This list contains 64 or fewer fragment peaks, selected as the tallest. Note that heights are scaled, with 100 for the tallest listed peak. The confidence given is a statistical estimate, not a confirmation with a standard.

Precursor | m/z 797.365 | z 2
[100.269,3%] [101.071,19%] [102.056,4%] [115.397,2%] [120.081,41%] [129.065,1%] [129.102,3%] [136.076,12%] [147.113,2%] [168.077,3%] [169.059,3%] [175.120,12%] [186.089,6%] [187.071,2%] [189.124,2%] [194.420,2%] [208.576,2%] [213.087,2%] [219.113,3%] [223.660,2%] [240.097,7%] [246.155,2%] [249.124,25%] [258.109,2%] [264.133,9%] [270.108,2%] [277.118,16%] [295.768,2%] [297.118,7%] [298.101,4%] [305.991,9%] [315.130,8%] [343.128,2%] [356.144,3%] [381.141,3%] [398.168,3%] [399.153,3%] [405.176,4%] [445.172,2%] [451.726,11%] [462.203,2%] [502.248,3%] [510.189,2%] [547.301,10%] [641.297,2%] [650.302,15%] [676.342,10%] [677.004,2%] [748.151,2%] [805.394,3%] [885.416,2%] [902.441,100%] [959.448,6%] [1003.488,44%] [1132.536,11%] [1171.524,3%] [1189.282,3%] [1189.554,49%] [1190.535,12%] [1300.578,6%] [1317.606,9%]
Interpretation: FEQGETPEEC[Carbamidomethyl]VIR (confident)
PTMs: carbamidomethylation on C10
Elemental formula: C67H104N18O25S
Calculated monoisotopic mass: 1592.7141 Da
Cleavages seen: 9 of 12
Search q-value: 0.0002
From protein: Hydrolase, NUDIX family (CD630_07050, Q189Q0)
Taxon: Clostridioides difficile
Neutral mass: 1592.715 Da
Residues whose order the peaks leave open: F1-E2, C10-I12
Annotation:
902.441	y7
1189.554	y10
1003.488	y8
120.081	imm(F)
249.124	a2
101.071	imm(Q)
277.118	b2
650.302	y11-18(2+)
175.120	y1
451.726	y7(2+)
1132.536	y9
547.301	y4
676.342	y5
1317.606	y11
315.130	int(EQG)
240.097	int(EQ-18)
297.118	int(EQG-18)
186.089	int(QG)
1300.578	y11-17
102.056	imm(E)
405.176	b3
502.248	y8(2+)
1171.524	y10-18
805.394	y6
356.144	int(PEE)
169.059	int(GE-18)
258.109	int(EQ)
885.416	y7-17
187.071	int(GE)
445.172	b4-17
462.203	b4

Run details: Species sampled: Clostridioides difficile 630. Recorded for this sample: strain: 630; material: spores; extract: total spore proteins, urea 8 M. For digestion, trypsin was used. Mass spectrometer Q Exactive HF, fragmentation HCD.